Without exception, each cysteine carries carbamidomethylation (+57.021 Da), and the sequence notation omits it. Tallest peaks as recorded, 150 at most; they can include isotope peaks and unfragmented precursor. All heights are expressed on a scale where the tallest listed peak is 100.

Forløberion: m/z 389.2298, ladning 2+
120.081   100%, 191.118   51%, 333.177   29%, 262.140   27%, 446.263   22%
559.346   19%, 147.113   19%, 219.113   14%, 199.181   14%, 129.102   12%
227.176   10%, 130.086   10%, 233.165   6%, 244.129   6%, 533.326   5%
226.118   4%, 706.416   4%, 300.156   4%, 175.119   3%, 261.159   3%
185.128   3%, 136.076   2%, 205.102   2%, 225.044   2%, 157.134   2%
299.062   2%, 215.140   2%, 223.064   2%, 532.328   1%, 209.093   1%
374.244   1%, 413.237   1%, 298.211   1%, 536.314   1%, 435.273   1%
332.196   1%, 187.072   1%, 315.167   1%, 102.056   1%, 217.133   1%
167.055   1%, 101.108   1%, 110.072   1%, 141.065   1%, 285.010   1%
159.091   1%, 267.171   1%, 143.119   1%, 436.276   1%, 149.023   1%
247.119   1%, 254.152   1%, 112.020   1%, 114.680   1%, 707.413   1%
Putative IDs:
* AFLLADK (confidence 99%)
Formula: C37H60N8O10
Theoretical neutral mass: 776.4432 Da
Matched intensity: 91%
Cleavages seen: 6 of 6
Neutral mass: 776.445 Da
Fragment matches: y1 = 147.113, y2 = 262.140, y3 = 333.177, y4 = 446.263, y5 = 559.346, y6 = 706.416, b2 = 219.113, b3 = 332.196, y1-H2O = 129.102, y1-NH3 = 130.086, y2-H2O = 244.129, y3-H2O = 315.167, a2 = 191.118, int LA-CO = 157.134, int LA = 185.128, int AD = 187.072, int LL-CO = 199.181, int LL = 227.176, int FL-CO = 233.165, int FL = 261.159, int LLA = 298.211, int LAD = 300.156, int FLL = 374.244, int LLAD = 413.237, Imm-K = 101.108, Imm-F = 120.081, y6 isotope = 707.413

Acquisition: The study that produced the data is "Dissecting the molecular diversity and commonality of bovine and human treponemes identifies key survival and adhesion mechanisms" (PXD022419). Sample conditions: organism: Treponema pedis; material: cell pellet. Protein cleavage by trypsin. Data acquired on Q Exactive.